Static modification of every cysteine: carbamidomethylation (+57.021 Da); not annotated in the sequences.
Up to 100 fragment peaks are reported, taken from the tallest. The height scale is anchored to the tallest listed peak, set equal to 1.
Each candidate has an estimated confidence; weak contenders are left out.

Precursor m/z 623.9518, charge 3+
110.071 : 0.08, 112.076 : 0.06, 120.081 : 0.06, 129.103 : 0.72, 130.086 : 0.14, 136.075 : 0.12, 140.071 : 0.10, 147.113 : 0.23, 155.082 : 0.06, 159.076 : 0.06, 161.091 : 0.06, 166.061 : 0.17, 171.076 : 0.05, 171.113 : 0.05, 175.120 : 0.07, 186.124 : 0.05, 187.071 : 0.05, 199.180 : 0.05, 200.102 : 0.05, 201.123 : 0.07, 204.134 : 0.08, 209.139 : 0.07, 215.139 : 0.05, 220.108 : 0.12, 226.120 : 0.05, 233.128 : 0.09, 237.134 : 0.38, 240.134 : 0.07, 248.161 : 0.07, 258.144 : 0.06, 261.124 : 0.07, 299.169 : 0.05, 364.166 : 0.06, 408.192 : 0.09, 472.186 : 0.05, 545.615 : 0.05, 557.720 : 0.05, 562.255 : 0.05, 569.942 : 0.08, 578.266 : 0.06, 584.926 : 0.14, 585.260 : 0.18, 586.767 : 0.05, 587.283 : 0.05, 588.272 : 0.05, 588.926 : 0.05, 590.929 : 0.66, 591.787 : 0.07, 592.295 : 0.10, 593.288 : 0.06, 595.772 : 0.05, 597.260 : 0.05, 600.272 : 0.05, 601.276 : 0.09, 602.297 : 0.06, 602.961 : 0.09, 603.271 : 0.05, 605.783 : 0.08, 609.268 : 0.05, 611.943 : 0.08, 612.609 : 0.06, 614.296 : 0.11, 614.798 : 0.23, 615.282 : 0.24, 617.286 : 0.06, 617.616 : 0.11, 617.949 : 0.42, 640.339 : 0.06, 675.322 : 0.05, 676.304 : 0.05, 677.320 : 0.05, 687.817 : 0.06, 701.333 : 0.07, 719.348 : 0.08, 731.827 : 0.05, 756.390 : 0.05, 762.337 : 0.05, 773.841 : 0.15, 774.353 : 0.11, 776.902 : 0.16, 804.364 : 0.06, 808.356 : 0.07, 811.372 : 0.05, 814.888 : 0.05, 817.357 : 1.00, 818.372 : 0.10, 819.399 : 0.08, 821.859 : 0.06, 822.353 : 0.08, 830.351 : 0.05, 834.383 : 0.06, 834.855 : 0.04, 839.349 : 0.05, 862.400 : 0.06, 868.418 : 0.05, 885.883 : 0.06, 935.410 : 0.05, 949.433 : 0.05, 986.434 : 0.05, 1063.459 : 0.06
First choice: VHSGDRPYQCVYCTK (prob. 0.99)
Modifications: only the fixed ones | Calculated mass: 1868.8298 Da | Mass error: +2.0 ppm | Intensity explained: 43% | Backbone bonds with an ion: 8 of 14 | Residues whose order the peaks leave open: G4-D5, R6-Q9, C10-Y12
Fragment annotation: 147.113: y1 | 248.161: y2 | 408.192: y3 | 830.351: y6 | 687.817: y10²⁺ | 773.841: y12²⁺ | 817.357: y13²⁺ | 885.883: y14²⁺ | 590.929: y14³⁺ | 237.134: b2 | 731.827: b12²⁺ | 129.103: y1-H2O | 130.086: y1-NH3 | 808.356: y13-H2O²⁺ | 209.139: a2 | 617.949: prec-H2O³⁺ | 110.071: immonium H | 136.075: immonium Y

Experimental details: Sample conditions: run type: standard. Fragmentation was done with HCD. No biological sample was used; the peptides were synthesised.